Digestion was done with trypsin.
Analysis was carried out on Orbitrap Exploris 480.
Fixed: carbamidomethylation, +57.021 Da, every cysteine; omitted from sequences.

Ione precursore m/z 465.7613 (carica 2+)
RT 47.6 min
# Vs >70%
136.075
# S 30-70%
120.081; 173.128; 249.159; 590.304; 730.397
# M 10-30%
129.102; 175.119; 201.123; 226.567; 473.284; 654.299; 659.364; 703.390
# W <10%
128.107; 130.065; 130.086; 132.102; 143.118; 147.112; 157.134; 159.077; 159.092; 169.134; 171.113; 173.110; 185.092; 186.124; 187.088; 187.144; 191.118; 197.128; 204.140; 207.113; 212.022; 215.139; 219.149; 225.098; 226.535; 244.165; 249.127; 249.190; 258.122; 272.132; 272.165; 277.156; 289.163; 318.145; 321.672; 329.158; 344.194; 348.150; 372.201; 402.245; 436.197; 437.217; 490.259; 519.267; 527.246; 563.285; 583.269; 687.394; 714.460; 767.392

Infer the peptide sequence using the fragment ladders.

The precursor at m/z 465.7613 with charge 2+ has a neutral mass of 929.508 Da.

From a start of water plus a proton (19.018), the y ions read from the C-terminal end:
y1 175.119: +156.101 = R
y2 289.163: +114.044 = N
y3 402.245: +113.082 = L/I
y4 473.284: +71.039 = A
y5 659.364: +186.080 = W
y6 730.397: +71.033 = A
Difference between MH+ and the last y ion: 200.12 = maybe L/I + S, or T + V; order not shown

Here is the b series, read from the N-terminus and starting from a proton (1.007):
b2 201.123: +200.116 = maybe L/I + S, or T + V; order not shown
b3 272.165: +71.042 = A

Sequence with mass gaps: (200.116 Da)AWALNR. Any L could be I.

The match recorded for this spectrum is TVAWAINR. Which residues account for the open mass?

200.116 = TV (calculated 200.116)
Calculated mass 929.508 Da; observed 929.508 Da.

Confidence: 99%
Assignments: {"W immonium": 159.092, "a2": 173.128, "y1": 175.119, "b2": 201.123, "a3": 244.165, "y2-NH3": 272.132, "b3": 272.165, "y2": 289.163, "y5-NH3(2+)": 321.672, "y3": 402.245, "y4": 473.284, "y5": 659.364, "y6": 730.397}